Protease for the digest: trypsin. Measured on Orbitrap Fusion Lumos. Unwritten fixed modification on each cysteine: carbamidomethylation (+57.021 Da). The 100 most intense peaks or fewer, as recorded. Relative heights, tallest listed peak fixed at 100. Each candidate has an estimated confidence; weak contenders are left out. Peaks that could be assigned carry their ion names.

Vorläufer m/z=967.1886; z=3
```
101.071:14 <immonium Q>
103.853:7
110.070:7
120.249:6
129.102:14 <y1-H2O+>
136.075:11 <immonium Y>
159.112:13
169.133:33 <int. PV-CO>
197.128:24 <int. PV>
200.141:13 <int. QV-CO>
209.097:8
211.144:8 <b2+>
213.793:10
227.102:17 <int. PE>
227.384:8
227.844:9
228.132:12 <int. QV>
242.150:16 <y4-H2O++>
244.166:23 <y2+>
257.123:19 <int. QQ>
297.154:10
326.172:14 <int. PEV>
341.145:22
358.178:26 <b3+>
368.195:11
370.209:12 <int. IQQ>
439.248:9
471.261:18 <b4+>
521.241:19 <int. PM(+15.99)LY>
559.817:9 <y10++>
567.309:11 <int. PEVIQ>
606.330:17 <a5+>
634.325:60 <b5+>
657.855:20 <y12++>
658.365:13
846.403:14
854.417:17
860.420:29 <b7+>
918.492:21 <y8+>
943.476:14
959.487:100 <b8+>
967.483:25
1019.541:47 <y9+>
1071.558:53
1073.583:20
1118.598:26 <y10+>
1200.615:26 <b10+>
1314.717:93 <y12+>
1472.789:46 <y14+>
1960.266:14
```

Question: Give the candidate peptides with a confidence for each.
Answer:
1) LPM(+15.99)LYPEVIQQVSAPVVTSTTQEKPK | high

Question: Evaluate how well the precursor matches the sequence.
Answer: Computed m/z 967.1877, giving +0.9 ppm error.

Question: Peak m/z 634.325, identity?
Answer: Peak at m/z 634.325, assigned b5+: the first 5 residues (LPMLY), charge 1+.